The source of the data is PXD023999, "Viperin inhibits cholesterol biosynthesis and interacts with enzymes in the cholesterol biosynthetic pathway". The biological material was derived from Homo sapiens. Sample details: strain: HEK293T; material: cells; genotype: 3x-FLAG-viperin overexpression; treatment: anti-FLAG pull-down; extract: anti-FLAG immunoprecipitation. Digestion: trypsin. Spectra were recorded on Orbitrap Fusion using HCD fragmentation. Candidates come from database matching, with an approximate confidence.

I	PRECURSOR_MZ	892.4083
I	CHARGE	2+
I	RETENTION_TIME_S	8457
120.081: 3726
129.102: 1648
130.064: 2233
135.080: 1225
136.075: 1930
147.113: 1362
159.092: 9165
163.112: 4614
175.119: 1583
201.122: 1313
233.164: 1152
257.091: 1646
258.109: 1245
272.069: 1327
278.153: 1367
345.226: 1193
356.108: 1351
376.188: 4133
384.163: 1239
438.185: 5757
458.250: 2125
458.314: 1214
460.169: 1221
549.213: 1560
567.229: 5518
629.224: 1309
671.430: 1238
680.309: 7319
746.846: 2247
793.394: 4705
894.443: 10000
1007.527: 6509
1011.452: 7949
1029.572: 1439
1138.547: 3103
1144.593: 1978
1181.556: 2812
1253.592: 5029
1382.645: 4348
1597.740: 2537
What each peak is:
147.113,y1 +K
278.153,y2 +M
438.185,y3 +C[+57.0215]
567.229,y4 +E
680.309,y5 +L
793.394,y6 +L
894.443,y7 +T
1007.527,y8 +L
1253.592,y10 +DM
1382.645,y11 +E
1597.740,y13 +SQ
129.102,y1-18
549.213,y4-18
746.846,y12-18^2
384.163,b3-18
629.224,b5-17
258.109,int(QE)
460.169,int(SQED)
159.092,imm W
Likeliest peptide: WSQEDMLTLLEC[+57.0215]MK, probability 99%
Modifications: carbamidomethylation on C12
Theoretical neutral mass: 1782.7991 Da
Precursor error: +1.7 ppm
Protein match: Nucleolar transcription factor 1 (UBTF, P17480)
Position in protein: 22-35
Taxon: Homo sapiens
Measured neutral mass: 1782.802 Da
Likely also present: IFDLIGLPPEDDWPR/2 at m/z 891.96, with y1 175.119, b3 376.188, y3 458.250, y8 1011.452, y10 1181.556